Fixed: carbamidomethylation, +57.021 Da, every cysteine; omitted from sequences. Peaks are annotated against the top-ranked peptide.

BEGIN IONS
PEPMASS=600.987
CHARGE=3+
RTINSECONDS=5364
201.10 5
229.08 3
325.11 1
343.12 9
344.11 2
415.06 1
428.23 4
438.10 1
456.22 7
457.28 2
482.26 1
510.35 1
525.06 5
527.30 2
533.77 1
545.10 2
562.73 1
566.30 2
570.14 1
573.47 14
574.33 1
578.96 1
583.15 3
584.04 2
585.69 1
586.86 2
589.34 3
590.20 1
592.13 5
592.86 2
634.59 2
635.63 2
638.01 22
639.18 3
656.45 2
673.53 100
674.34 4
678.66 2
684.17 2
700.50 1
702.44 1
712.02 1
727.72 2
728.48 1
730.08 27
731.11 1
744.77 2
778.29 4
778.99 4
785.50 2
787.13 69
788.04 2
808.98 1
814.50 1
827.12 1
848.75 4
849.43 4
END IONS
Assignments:
ion	m/z
y10 2+	573.47
y11 2+	638.01
y12 2+	673.53
y13 2+	730.08
y14 2+	787.13
y14 3+	525.06
b2	229.08
b3	343.12
b4	456.22
a2	201.10
a4	428.23
b4 M+1	457.28
Ranking:
  DLNIAEGEAETTLLRR (prob. 90%)
Elemental formula: C75H129N23O28; Explained intensity: 75%; Cleavages seen: 5 of 15; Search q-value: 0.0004; Protein match: Probable glycine dehydrogenase (decarboxylating) subunit 1 (gcvPA, P64217); Location: 41-56; Organism: Staphylococcus aureus; Observed mass: 1799.939 Da; Residues whose order the peaks leave open: D1-L2, G7-R16

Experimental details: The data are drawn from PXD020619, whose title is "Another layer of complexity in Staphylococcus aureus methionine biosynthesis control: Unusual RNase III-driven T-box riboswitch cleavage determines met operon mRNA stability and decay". This one is from Staphylococcus aureus subsp. aureus str. Newman. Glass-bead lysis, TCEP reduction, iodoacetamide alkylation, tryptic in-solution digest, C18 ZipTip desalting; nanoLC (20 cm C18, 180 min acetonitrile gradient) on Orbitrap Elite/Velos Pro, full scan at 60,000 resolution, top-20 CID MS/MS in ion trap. Conditions of this sample: strain: Newman; material: cells; medium: chemically defined medium without methionine; treatment: methionine addition after methionine deprivation; dose: 10 mM methionine; time: 240 min after methionine addition; method: Orbitrap Elite, label-free. The sample was digested using trypsin. Fragmented by CID. Fragment m/z values are accurate only to about 0.5.